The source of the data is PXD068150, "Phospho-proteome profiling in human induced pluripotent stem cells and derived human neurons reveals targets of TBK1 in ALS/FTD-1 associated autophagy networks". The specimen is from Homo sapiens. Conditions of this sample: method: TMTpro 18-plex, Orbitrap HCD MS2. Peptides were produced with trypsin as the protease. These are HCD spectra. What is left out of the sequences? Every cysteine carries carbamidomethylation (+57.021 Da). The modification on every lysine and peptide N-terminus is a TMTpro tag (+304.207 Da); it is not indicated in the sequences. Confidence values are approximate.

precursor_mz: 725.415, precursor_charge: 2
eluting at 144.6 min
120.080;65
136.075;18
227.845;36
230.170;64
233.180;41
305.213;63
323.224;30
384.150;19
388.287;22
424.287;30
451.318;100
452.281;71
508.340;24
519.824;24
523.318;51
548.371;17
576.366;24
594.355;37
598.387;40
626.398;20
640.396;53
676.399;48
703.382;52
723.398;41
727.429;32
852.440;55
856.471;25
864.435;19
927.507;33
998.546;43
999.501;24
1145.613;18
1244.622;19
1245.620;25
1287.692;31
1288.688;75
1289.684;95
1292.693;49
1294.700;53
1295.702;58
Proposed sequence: FAAEEFK [firm]
Molecular formula: C56[13C]14H106N10[15N]4O18
Calculated monoisotopic mass: 1448.8161 Da
Intensity explained: 43%
Bond coverage: 6 of 6
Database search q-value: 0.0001
Protein: Ubiquitin-fold modifier 1 (UFM1, P61960)
Species: Homo sapiens
Residues the ladder does not order: none
Assignments:
451.318 → y1
452.281 → b1
120.080 → imm(F)
305.213 → whole tag
852.440 → b5
523.318 → b2
998.546 → y6
723.398 → b4
598.387 → y2
594.355 → b3
927.507 → y5
727.429 → y3
424.287 → a1
856.471 → y4
999.501 → b6